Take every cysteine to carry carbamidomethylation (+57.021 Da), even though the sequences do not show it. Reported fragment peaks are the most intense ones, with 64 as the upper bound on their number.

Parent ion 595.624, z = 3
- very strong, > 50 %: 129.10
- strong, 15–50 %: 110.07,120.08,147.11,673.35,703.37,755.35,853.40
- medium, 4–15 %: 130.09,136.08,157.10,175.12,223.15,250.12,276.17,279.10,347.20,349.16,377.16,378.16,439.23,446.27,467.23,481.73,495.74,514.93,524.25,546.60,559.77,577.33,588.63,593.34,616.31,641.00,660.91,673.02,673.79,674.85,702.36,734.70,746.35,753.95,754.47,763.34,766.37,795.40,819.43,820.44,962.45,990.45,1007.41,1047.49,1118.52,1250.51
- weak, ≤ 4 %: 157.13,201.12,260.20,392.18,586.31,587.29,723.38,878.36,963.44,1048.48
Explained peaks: 110.07 -> imm(H), 120.08 -> imm(F), 129.10 -> y1-H2O+, 130.09 -> y1-NH3+, 136.08 -> imm(Y), 147.11 -> y1+, 260.20 -> y2+, 276.17 -> b2+, 392.18 -> internal YDI, 439.23 -> b3+, 495.74 -> y9++, 524.25 -> y10++, 546.60 -> y15+++, 559.77 -> y11++, 616.31 -> y12++, 746.35 -> y14-H2O++, 755.35 -> y14++, 763.34 -> b14++, 766.37 -> y7+, 795.40 -> b7+, 853.40 -> y8+, 990.45 -> y9+, 1047.49 -> y10+, 1118.52 -> y11+
Best match: FKYDIAGHSGDGYNIK (99%)
Mods: none
Molecular formula: C81H117N21O25
Explained intensity: 54%
Bonds covered: 11 of 15
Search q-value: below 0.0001
Taxon: Mus musculus

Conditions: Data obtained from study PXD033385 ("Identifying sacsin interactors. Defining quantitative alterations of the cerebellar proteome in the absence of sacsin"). The study's record names Homo sapiens and Mus musculus. Experimental condition: strain: C57BL/6; material: cerebellum; genotype: wild type; extract: whole tissue lysate (8 M urea); method: Orbitrap Exploris 480. Protein cleavage by trypsin. Fragmentation was carried out by HCD.